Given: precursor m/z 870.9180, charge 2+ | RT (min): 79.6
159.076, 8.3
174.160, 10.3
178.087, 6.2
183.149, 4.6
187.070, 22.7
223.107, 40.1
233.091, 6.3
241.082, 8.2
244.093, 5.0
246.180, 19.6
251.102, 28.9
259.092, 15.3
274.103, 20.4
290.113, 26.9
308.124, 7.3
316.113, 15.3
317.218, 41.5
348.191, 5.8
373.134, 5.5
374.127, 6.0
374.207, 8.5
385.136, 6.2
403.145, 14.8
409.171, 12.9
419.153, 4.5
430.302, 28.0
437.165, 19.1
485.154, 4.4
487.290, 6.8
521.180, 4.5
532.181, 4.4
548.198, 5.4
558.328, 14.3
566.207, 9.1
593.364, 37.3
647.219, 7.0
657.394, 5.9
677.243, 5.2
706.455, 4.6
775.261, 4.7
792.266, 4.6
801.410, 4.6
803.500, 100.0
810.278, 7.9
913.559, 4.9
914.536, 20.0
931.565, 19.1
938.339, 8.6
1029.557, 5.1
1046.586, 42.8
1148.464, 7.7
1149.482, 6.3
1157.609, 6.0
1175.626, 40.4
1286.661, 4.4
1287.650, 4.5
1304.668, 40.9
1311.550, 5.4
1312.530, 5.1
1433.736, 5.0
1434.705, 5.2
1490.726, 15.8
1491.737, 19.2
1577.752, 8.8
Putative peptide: YSGEEEDQPIYLAVK (confidence 99%)
Calculated monoisotopic mass: 1739.8254 Da
Precursor mass error: -2.3 ppm
Intensity explained: 90%
Cleavages seen: 13 of 14
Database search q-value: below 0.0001
Source protein: Neudesin (Nenf, A0A8C2QGA4)
Position in protein: 54-68
Species: Cricetulus griseus
Residues whose order the peaks leave open: V14-K15
Peak annotations: int GE-CO = 159.076, int GE = 187.070, a2 = 223.107, b2-H2O = 233.091, int EE-H2O = 241.082, int DQ = 244.093, y2 = 246.180, b2 = 251.102, int EE = 259.092, int SGE = 274.103, b3-H2O = 290.113, b3 = 308.124, int GEE = 316.113, y3 = 317.218, int YLA = 348.191, int EDQ = 373.134, int PIY = 374.207, int SGEE = 403.145, a4 = 409.171, b4-H2O = 419.153, y4 = 430.302, b4 = 437.165, int PIYL = 487.290, b5-H2O = 548.198, int PIYLA = 558.328, b5 = 566.207, y5 = 593.364, int PIYLAV = 657.394, b6-H2O = 677.243, y6 = 706.455, b7-H2O = 792.266, y7 = 803.500, b7 = 810.278, y8-NH3 = 914.536, y8 = 931.565, b8 = 938.339, y9-NH3 = 1029.557, y9 = 1046.586, b10 = 1148.464, y10-H2O = 1157.609, y10 = 1175.626, y11-H2O = 1286.661, y11-NH3 = 1287.650, y11 = 1304.668, y13 = 1490.726, y13 iso1 = 1491.737, y14 = 1577.752

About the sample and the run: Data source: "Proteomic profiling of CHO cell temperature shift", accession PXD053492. Source organism: Cricetulus griseus. Experimental condition: strain: CHO-K1 (monoclonal antibody producing); material: cells; medium: SFM-II; treatment: temperature shift to 31 °C. The protease here was trypsin. Fragmentation: HCD; instrument: Orbitrap Eclipse.